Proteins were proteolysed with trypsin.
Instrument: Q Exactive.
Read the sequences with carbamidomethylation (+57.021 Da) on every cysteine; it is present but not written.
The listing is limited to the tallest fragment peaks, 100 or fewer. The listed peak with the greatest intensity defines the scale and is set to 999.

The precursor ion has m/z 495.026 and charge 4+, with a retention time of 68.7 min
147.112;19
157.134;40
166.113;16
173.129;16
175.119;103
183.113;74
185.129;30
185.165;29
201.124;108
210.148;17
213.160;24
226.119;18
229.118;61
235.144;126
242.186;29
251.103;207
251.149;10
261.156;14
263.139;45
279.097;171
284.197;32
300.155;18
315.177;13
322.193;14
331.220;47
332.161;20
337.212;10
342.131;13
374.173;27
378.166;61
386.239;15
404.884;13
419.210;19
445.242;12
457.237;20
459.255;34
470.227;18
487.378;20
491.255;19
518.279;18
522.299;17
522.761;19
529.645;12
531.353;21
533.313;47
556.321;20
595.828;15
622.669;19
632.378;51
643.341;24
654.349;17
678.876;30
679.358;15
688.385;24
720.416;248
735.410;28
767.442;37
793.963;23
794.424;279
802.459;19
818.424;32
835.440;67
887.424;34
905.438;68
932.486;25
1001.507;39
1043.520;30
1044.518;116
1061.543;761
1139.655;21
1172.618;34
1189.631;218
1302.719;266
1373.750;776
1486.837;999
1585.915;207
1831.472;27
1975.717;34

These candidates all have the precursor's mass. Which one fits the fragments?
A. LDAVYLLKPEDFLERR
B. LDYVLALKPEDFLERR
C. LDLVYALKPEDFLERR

Answer: B

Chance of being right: 0.99
Peak annotations: internal LA-CO (157.134), y2++ (166.113), y1 (175.119), internal LA (185.129), internal VL-CO (185.165), a2 (201.124), internal VL (213.160), b2 (229.118), internal YV-CO (235.144), internal LK (242.186), internal DY-CO (251.103), internal YV (263.139), internal DY (279.097), internal VLA (284.197), y2 (331.220), internal PED (342.131), b3-H2O (374.173), internal DYV (378.166), internal KPED (470.227), b4 (491.255), y8-NH3++ (522.761), y4-NH3 (556.321), y10-NH3++ (643.341), y11-NH3++ (678.876), y5 (720.416), y12-NH3++ (735.410), y6-NH3 (818.424), y6 (835.440), y8-H2O (1043.520), y8-NH3 (1044.518), y8 (1061.543), y9-NH3 (1172.618), y9 (1189.631), y10 (1302.719), y11 (1373.750), y12 (1486.837), y13 (1585.915)